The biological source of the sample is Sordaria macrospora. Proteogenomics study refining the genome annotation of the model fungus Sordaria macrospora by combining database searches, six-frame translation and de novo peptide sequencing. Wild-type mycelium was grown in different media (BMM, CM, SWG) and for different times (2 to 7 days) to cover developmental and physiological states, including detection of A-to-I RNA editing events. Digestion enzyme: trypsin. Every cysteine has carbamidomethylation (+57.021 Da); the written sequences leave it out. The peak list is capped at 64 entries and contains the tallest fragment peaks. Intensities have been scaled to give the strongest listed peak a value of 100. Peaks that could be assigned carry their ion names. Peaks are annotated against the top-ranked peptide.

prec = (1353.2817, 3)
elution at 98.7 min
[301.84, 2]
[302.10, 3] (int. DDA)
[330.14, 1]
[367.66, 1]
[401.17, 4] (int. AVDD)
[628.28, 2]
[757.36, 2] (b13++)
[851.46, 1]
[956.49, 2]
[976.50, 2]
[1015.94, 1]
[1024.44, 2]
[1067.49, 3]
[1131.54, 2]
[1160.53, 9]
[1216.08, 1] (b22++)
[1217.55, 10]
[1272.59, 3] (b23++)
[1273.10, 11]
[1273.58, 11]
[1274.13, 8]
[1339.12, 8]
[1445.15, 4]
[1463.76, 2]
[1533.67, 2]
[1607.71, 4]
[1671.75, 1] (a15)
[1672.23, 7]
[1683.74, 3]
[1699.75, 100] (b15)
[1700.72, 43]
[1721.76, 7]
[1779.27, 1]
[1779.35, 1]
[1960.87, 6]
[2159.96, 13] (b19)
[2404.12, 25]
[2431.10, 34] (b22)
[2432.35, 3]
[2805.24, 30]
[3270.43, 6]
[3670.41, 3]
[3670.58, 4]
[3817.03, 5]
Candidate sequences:
  GYGYFEDRRPASNADPYSITGIIMETCFGAVDDAVEA [60%]
Neutral mass: 4056.823 Da